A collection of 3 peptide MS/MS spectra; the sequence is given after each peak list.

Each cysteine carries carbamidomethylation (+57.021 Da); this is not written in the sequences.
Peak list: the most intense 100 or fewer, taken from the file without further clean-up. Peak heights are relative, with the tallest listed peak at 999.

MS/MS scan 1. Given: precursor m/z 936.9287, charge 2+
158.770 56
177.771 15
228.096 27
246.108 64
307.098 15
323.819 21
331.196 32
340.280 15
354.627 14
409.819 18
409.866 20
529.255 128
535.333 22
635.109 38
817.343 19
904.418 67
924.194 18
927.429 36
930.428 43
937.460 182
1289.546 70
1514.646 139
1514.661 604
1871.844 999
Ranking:
1) TSGLPGACGAAICQPPCR | 0.90
Mods: only the fixed ones | Calculated monoisotopic mass: 1871.8441 Da | Intensity explained: 36% | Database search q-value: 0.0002 | Organism: Homo sapiens | Measured neutral mass: 1871.843 Da
Fragment assignments: 228.096 is b3-H2O | 246.108 is b3 | 529.255 is y4 | 817.343 is y6 | 930.428 is y7 | 1289.546 is y11 | 1514.661 is y14

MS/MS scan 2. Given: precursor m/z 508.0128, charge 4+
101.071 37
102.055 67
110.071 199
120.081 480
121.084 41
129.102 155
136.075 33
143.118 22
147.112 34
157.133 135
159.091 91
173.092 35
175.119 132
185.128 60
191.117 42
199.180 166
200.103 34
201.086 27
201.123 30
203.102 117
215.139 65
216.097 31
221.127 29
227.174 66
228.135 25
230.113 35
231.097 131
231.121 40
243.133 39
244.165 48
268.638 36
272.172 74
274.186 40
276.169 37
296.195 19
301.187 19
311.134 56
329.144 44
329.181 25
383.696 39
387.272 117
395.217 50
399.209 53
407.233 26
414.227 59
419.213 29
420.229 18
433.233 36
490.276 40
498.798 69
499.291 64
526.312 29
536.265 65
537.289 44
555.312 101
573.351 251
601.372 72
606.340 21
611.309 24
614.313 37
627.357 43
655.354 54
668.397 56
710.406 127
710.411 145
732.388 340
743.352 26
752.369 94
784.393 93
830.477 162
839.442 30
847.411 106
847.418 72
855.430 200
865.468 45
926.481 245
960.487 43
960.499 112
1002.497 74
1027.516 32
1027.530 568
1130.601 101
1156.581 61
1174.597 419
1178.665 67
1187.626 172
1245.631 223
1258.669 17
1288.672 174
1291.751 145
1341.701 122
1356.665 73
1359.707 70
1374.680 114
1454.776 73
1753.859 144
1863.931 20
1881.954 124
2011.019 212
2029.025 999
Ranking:
1) FKHLEEAFTSEHWLVR | 0.99
Mods: none | Calculated monoisotopic mass: 2028.0217 Da | Intensity explained: 56% | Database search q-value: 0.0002 | Organism: Homo sapiens | Measured neutral mass: 2028.022 Da
Fragment assignments: 102.055 is immonium E | 110.071 is immonium H | 120.081 is immonium F | 121.084 is immonium F isotope | 159.091 is immonium W | 173.092 is int(EA-CO) | 175.119 is y1 | 201.086 is int(EA) | 215.139 is int(LE-CO) | 243.133 is int(LE) | 274.186 is y2 | 276.169 is b2 | 383.696 is b6-H2O 2+ | 387.272 is y3 | 395.217 is b3-H2O | 419.213 is b7-H2O 2+ | 420.229 is y6 2+ | 526.312 is b4 | 573.351 is y4 | 614.313 is y10-H2O 2+ | 627.357 is a5 | 655.354 is b5 | 710.411 is y5 | 743.352 is y12-H2O 2+ | 752.369 is y12 2+ | 784.393 is b6 | 839.442 is y6 | 855.430 is b7 | 926.481 is y7 | 1002.497 is b8 | 1027.530 is y8 | 1156.581 is y9-H2O | 1174.597 is y9 | 1245.631 is y10 | 1356.665 is y11-H2O | 1374.680 is y11 | 1753.859 is y14 | 1863.931 is y15-H2O | 1881.954 is y15 | 2029.025 is parent

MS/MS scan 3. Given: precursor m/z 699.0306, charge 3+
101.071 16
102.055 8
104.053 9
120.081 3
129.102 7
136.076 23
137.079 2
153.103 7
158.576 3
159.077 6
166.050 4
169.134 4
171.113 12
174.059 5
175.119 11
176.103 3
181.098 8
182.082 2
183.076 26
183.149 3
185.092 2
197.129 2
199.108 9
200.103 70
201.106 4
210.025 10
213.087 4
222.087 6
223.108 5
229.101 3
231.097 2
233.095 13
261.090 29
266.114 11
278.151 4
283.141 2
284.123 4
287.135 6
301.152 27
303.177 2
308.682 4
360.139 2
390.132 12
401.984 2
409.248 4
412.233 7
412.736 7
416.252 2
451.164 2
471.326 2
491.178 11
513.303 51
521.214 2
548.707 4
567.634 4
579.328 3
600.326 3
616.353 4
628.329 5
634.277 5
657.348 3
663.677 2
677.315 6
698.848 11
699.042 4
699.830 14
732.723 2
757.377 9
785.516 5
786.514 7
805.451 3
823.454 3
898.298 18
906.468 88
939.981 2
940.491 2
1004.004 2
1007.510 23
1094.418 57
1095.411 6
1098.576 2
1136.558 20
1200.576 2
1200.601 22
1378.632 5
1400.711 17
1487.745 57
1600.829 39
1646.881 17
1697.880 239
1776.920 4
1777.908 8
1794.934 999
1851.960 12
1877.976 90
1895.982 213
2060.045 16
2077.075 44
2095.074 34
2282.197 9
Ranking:
1) AQTPPISSLPTSPSDEVGRR | 0.90
Mods: none | Calculated monoisotopic mass: 2094.0705 Da | Intensity explained: 74% | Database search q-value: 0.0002 | Organism: Homo sapiens | Measured neutral mass: 2094.070 Da
Fragment assignments: 101.071 is immonium Q | 102.055 is immonium E | 171.113 is int(TP-CO) | 175.119 is y1 | 181.098 is int(TP-H2O) | 183.076 is b2-NH3 | 185.092 is int(SP) | 199.108 is int(TP) | 200.103 is b2 | 201.106 is b2 isotope | 283.141 is b3-H2O | 284.123 is b3-NH3 | 301.152 is b3 | 308.682 is y5 2+ | 616.353 is y5 | 657.348 is y12 2+ | 939.981 is y18-NH3 2+ | 940.491 is y18-NH3 2+ isotope | 1004.004 is y19-NH3 2+ | 1200.601 is y11 | 1400.711 is y13 | 1487.745 is y14 | 1600.829 is y15 | 1697.880 is y16 | 1776.920 is y17-H2O | 1777.908 is y17-NH3 | 1794.934 is y17 | 1877.976 is y18-H2O | 1895.982 is y18 | 2095.074 is parent

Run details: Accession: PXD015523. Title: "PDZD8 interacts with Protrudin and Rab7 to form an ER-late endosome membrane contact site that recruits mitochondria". Source organism: Homo sapiens. The enzyme used for digestion was trypsin. Tandem mass spectra were obtained on Q Exactive Plus. Fragments with a clear isotope pattern were recalculated as singly charged ions.